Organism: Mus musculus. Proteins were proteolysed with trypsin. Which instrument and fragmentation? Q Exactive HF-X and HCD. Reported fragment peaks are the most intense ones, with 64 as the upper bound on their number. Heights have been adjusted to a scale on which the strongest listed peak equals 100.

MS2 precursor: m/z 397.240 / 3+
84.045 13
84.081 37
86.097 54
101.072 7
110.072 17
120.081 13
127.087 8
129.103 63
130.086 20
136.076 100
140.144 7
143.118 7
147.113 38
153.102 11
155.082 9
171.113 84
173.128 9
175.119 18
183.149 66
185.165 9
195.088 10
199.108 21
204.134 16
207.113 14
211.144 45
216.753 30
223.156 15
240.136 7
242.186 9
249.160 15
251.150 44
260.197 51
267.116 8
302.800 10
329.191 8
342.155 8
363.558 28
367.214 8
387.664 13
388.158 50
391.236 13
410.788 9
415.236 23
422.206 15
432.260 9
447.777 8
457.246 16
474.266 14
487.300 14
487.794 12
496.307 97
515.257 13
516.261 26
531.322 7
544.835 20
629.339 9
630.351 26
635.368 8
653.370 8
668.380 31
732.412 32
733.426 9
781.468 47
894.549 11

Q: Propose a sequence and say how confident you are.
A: {"TPPIIHRDLK": 0.99}

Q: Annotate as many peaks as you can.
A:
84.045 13 ?
84.081 37 imm K-NH3
86.097 54 imm L/I
101.072 7 ?
110.072 17 imm H
120.081 13 ?
127.087 8 ?
129.103 63 y1-H2O+
130.086 20 y1-NH3+
136.076 100 ?
140.144 7 ?
143.118 7 ?
147.113 38 y1+
153.102 11 ?
155.082 9 ?
171.113 84 a2+
173.128 9 ?
175.119 18 ?
183.149 66 ?
185.165 9 ?
195.088 10 ?
199.108 21 b2+
204.134 16 ?
207.113 14 ?
211.144 45 ?
216.753 30 ?
223.156 15 ?
240.136 7 ?
242.186 9 y2-H2O+
249.160 15 ?
251.150 44 ?
260.197 51 y2+
267.116 8 ?
302.800 10 ?
329.191 8 ?
342.155 8 ?
363.558 28 y9+++
367.214 8 ?
387.664 13 ?
388.158 50 ?
391.236 13 y6++
410.788 9 ?
415.236 23 ?
422.206 15 ?
432.260 9 ?
447.777 8 y7++
457.246 16 b8-NH3++
474.266 14 ?
487.300 14 y8-H2O++
487.794 12 y8-NH3++
496.307 97 y8++
515.257 13 ?
516.261 26 ?
531.322 7 y4+
544.835 20 y9++
629.339 9 ?
630.351 26 ?
635.368 8 ?
653.370 8 ?
668.380 31 y5+
732.412 32 PIIHRD internal
733.426 9 ?
781.468 47 y6+
894.549 11 y7+